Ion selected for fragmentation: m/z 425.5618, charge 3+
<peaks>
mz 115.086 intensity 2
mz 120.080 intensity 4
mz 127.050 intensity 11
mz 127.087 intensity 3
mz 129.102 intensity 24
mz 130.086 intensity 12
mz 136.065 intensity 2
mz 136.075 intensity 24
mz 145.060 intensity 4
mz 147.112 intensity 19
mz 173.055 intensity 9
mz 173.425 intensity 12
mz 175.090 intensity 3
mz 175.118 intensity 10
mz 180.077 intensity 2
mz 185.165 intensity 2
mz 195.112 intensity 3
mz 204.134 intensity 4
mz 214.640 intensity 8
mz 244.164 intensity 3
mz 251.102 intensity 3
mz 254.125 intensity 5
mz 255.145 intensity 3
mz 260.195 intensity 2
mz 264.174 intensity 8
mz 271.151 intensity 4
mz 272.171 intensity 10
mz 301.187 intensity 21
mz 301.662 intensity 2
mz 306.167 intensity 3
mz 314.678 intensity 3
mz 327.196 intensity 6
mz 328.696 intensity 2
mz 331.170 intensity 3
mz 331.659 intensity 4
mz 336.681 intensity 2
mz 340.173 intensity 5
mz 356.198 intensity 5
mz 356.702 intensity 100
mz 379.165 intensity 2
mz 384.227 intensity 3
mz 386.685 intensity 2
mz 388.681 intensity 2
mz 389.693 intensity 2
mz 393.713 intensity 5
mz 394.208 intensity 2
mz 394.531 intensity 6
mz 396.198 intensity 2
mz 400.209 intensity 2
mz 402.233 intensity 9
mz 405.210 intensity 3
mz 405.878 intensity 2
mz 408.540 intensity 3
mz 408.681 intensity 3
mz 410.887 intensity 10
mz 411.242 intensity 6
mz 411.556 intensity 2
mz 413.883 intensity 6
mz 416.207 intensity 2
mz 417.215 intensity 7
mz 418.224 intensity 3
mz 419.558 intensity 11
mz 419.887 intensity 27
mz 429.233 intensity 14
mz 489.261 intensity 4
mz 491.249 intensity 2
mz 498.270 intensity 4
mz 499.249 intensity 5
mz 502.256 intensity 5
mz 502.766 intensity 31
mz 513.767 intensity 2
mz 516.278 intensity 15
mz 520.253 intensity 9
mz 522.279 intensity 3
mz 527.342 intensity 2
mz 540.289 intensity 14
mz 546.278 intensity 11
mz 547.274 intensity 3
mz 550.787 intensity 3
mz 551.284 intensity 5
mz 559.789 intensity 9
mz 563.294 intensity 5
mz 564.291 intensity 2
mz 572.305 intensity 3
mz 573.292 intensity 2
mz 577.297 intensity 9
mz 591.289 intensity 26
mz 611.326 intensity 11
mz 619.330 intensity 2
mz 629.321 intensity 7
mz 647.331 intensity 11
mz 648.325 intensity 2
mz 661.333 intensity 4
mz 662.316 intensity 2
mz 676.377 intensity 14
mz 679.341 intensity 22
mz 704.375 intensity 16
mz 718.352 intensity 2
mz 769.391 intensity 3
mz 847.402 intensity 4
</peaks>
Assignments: 175.118 y1; 272.171 y2; 214.640 y3²⁺; 314.678 y5²⁺; 393.713 y7²⁺; 429.233 y8²⁺; 502.766 y9²⁺; 271.151 b2; 489.261 b4; 546.278 b5; 647.331 b6; 847.402 b8; 502.256 b9²⁺; 550.787 b10²⁺; 255.145 y2-NH3; 411.242 y3-NH3; 540.289 y4-NH3; 611.326 y5-NH3; 306.167 y5-NH3²⁺; 356.198 y6-H2O²⁺; 769.391 y7-NH3; 572.305 y10-NH3²⁺; 254.125 b2-NH3; 400.209 b3-H2O; 629.321 b6-H2O; 619.330 a6; 419.558 prec-H2O³⁺; 419.887 prec-NH3³⁺; 120.080 imm. F
Sequence: NRFAGTAERPR [high]
Molecular formula: C53H87N21O16; Theoretical neutral mass: 1273.6640 Da; Mass error: -0.3 ppm; Intensity explained: 30%; Bond coverage: 8 of 10; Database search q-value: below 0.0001; Stretches of unproven order: N1-R2, A7-E8

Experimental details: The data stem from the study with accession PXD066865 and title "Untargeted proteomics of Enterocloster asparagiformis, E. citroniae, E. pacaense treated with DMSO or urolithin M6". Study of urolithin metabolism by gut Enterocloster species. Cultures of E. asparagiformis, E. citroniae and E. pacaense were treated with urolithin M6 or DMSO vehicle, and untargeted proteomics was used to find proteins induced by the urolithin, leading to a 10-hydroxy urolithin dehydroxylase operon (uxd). Recorded for this sample: material: cell lysate; treatment: vehicle (DMSO); time: 4 h. The protein sample was treated with trypsin for digestion. Analysis was carried out on Orbitrap Fusion.